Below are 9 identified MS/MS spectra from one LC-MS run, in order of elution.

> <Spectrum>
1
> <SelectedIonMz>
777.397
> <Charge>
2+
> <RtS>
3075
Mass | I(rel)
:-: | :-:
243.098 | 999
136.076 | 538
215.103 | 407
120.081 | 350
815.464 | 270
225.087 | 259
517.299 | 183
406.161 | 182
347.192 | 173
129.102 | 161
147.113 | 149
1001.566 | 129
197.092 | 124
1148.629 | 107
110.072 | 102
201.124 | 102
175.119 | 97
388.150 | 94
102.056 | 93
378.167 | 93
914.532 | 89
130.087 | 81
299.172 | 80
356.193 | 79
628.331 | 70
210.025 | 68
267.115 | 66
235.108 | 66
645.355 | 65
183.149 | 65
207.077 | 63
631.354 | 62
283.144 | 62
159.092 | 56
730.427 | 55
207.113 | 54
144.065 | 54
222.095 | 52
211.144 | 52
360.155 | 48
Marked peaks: E immonium at 102.056, F immonium at 120.081, y1-H2O at 129.102, y1-NH3 at 130.087, Y immonium at 136.076, a1 at 144.065, y1 at 147.113, int AY-CO at 207.113, a2 at 215.103, b2-H2O at 225.087, int AY at 235.108, b2 at 243.098, int GLQ at 299.172, y3 at 347.192, int GLQG at 356.193, a3 at 378.167, b3-H2O at 388.150, b3 at 406.161, y5 at 517.299, y6-NH3 at 628.331, y6 at 645.355, y8 at 815.464, y9 at 914.532, y10 at 1001.566, y11 at 1148.629
Putative peptide: [+42.0106]-EAYFSVGLQGIAEK (99%)
Protein's organism: Homo sapiens

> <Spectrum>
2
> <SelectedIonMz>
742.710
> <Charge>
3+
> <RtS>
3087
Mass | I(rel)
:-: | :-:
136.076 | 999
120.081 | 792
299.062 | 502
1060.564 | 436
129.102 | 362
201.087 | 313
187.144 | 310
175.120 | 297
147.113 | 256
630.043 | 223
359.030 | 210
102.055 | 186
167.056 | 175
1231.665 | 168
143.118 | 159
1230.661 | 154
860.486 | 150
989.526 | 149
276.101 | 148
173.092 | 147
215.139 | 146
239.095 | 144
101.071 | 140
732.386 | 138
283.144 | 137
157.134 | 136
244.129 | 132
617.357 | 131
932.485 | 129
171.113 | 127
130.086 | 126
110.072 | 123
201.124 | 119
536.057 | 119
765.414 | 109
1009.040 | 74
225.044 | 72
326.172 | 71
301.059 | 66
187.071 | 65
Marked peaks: a1 at 102.055, F immonium at 120.081, Y immonium at 136.076, int GL-CO at 143.118, int GL at 171.113, a2 at 173.092, y1 at 175.120, int Q[+0.9840]G at 187.071, b2 at 201.087, int TV at 201.124, y4-NH3^2 at 244.129, y5 at 617.357, y6 at 732.386, y14^2 at 765.414, y7 at 860.486, y8 at 989.526, y9 at 1060.564, y11 at 1230.661, y11 iso1 at 1231.665
Putative peptide: EAYFSVGLQ[+0.9840]GIAEKDIETVR (90%)
Protein's organism: Homo sapiens

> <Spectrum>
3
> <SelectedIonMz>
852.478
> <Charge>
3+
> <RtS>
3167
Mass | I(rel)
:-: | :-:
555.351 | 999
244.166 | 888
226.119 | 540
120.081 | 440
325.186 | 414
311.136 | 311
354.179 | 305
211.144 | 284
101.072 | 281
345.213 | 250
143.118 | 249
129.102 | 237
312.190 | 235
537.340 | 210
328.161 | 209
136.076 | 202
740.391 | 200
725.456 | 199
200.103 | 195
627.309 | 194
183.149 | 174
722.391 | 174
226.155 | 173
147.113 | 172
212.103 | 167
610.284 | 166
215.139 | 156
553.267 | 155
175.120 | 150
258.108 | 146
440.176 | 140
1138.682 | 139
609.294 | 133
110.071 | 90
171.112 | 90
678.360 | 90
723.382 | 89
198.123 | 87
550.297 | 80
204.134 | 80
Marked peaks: a1 at 101.072, y1-H2O at 129.102, int LG-CO at 143.118, y1 at 147.113, int LG at 171.112, int IP-CO at 183.149, int PQ-CO at 198.123, b2 at 200.103, int IP at 211.144, int NP at 212.103, int TL at 215.139, int PQ at 226.119, y2-H2O at 226.155, y2 at 244.166, int QE at 258.108, b3-NH3 at 311.136, int PLT at 312.190, int PLN at 325.186, b3 at 328.161, y3 at 345.213, int PQQ at 354.179, b4-NH3 at 440.176, y5-H2O at 537.340, int PLNPQ at 550.297, b5-NH3 at 553.267, y5 at 555.351, b6-H2O at 609.294, b6-NH3 at 610.284, b6 at 627.309, int PLNPQQ at 678.360, y7 at 725.456, b7 at 740.391, y11 at 1138.682
Putative peptide: QAQELGIPLNPQQAQTLGIPLTPK (90%)
Protein's organism: Homo sapiens

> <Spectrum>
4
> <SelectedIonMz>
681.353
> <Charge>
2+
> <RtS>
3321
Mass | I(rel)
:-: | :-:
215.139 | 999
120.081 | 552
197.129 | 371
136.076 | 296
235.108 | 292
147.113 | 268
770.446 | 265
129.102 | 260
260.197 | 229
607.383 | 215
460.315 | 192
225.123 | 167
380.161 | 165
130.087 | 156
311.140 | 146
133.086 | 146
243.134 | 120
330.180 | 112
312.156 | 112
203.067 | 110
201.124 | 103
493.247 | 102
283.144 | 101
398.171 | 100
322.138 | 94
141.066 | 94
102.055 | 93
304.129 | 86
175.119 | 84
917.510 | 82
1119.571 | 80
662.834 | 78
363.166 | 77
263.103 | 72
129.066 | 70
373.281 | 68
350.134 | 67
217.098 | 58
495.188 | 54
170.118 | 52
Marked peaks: a1 at 102.055, F immonium at 120.081, y1-H2O at 129.102, y1-NH3 at 130.087, Y immonium at 136.076, y1 at 147.113, int LS at 201.124, int SN[+0.9840] at 203.067, a2 at 215.139, int FS-H2O at 217.098, b2-H2O at 225.123, int FS at 235.108, b2 at 243.134, y2 at 260.197, int N[+0.9840]F at 263.103, int FY-CO at 283.144, int FY at 311.140, b3-H2O at 312.156, int SN[+0.9840]F at 350.134, y3 at 373.281, int YFS-H2O at 380.161, int YFS at 398.171, y4 at 460.315, y5 at 607.383, y6 at 770.446, y7 at 917.510, y9 at 1119.571
Putative peptide: ELSN[+0.9840]FYFSIIK (99%)
Protein's organism: Homo sapiens

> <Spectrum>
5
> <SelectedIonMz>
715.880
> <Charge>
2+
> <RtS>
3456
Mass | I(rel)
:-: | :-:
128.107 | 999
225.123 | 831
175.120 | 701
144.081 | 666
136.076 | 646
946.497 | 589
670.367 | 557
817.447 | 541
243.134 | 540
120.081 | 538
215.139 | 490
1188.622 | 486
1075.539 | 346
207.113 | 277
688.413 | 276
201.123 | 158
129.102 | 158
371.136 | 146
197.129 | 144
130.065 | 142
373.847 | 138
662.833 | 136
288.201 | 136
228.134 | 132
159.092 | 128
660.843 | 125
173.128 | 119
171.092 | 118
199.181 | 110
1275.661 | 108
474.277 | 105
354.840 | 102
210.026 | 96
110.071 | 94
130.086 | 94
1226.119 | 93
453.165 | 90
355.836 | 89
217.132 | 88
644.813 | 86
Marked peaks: a1 at 128.107, W immonium at 159.092, int SL-CO at 173.128, y1 at 175.120, int SL at 201.123, a2 at 215.139, b2-H2O at 225.123, b2 at 243.134, y2 at 288.201, y3 at 474.277, y5 at 688.413, y6 at 817.447, y7 at 946.497, y8 at 1075.539, y9 at 1188.622, y10 at 1275.661
Putative peptide: [+42.0106]-LSLEEETLWLR (99%)
Protein's organism: Homo sapiens

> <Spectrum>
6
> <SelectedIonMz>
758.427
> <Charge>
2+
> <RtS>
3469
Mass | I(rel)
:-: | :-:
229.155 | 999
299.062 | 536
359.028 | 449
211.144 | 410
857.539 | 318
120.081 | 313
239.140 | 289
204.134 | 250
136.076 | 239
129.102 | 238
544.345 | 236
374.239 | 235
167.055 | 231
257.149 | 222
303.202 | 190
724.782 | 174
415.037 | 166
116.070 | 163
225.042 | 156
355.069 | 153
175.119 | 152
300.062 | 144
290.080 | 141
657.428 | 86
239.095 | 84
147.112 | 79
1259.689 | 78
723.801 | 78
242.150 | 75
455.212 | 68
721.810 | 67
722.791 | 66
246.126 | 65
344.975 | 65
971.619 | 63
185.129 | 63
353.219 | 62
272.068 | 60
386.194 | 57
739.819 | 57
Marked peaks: a1 at 116.070, y1-H2O at 129.102, y1 at 147.112, int LA at 185.129, y2 at 204.134, a2 at 229.155, b2-H2O at 239.140, int GLA at 242.150, b2 at 257.149, int EC[+57.0215]-H2O at 272.068, int EC[+57.0215] at 290.080, y3 at 303.202, y4 at 374.239, b3 at 386.194, y6 at 544.345, y7 at 657.428, y9 at 857.539, y12 at 1259.689
Putative peptide: [+42.0106]-TIEC[+57.0215]ISLIGLAVGK (99%)
Protein's organism: Homo sapiens

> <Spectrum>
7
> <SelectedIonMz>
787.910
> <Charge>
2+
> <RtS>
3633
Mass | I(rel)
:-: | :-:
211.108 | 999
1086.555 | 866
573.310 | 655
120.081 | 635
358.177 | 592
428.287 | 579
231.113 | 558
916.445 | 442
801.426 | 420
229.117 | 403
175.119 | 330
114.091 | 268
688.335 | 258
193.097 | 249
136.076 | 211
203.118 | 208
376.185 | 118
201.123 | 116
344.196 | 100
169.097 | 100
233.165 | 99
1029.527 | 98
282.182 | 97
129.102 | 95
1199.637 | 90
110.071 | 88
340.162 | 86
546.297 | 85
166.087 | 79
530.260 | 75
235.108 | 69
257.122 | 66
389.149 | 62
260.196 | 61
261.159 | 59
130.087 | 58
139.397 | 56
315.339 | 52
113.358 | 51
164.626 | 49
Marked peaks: a1 at 114.091, F immonium at 120.081, y1 at 175.119, a2 at 201.123, b2-H2O at 211.108, b2 at 229.117, int FL-CO at 233.165, int SF at 235.108, int QQ at 257.122, int FL at 261.159, b3-H2O at 358.177, b3 at 376.185, b5 at 546.297, y5 at 573.310, y6 at 688.335, y7 at 801.426, y8 at 916.445, y9 at 1029.527, y10 at 1086.555, y11 at 1199.637
Putative peptide: [+42.0106]-VSFLGLDLDAQQAR (99%)
Protein's organism: Homo sapiens

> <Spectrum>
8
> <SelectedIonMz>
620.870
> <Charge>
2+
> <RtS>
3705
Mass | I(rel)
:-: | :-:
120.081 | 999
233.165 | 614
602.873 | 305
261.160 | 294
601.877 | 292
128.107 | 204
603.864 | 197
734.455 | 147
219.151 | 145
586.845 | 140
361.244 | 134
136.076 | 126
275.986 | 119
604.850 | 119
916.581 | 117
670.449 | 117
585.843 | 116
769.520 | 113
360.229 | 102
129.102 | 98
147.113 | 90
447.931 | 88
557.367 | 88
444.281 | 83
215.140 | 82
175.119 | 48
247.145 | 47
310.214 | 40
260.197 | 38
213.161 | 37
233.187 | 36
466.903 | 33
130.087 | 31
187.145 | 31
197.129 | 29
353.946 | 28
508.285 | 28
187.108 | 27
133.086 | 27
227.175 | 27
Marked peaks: F immonium at 120.081, y1-H2O at 129.102, y1-NH3 at 130.087, y1 at 147.113, int TL-CO at 187.145, int TL-H2O at 197.129, int VL at 213.161, int TL at 215.140, int FV-CO at 219.151, int LL at 227.175, a2 at 233.165, int FV at 247.145, y2 at 260.197, b2 at 261.160, int LFV at 360.229, y3 at 361.244, y4-CH4SO at 444.281, y4 at 508.285, y5-CH4SO at 557.367, y6-CH4SO at 670.449, y6 at 734.455, y7-CH4SO at 769.520
Putative peptide: FLFVLLM[+15.9949]TLK (99%)
Protein's organism: Homo sapiens

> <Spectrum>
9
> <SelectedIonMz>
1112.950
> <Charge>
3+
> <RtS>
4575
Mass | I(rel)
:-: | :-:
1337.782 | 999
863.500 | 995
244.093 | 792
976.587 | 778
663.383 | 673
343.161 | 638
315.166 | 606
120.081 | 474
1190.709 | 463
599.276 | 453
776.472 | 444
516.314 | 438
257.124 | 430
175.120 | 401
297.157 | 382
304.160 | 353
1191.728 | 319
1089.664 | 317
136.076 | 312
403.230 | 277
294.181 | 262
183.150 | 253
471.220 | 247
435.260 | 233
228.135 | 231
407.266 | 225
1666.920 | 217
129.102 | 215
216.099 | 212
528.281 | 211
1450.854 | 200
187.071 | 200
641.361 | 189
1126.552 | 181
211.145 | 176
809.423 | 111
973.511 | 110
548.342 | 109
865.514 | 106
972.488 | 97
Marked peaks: F immonium at 120.081, Y immonium at 136.076, y1 at 175.120, int PI-CO at 183.150, b2 at 187.071, int PI at 211.145, a3 at 216.099, int VQ at 228.135, b3 at 244.093, int QQ at 257.124, y2 at 304.160, a4 at 315.166, b4 at 343.161, y3 at 403.230, b5 at 471.220, y4 at 516.314, b6 at 599.276, y5 at 663.383, y6 at 776.472, b8 at 809.423, y7 at 863.500, b9 at 972.488, y8 at 976.587, y9 at 1089.664, b11-H2O at 1126.552, y10 at 1190.709, y11 at 1337.782, y12 at 1450.854
Putative peptide: DAGVQQPIYATISAGVVNTIFTLLSLFLVER via the M+1 peak (85%)
Protein's organism: Homo sapiens

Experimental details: The sample was sourced from Homo sapiens. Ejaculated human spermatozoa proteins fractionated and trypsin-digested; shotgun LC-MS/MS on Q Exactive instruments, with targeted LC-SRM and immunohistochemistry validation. Recorded for this sample: material: ejaculated spermatozoa. The digest was prepared with trypsin. Precursors were fragmented using HCD.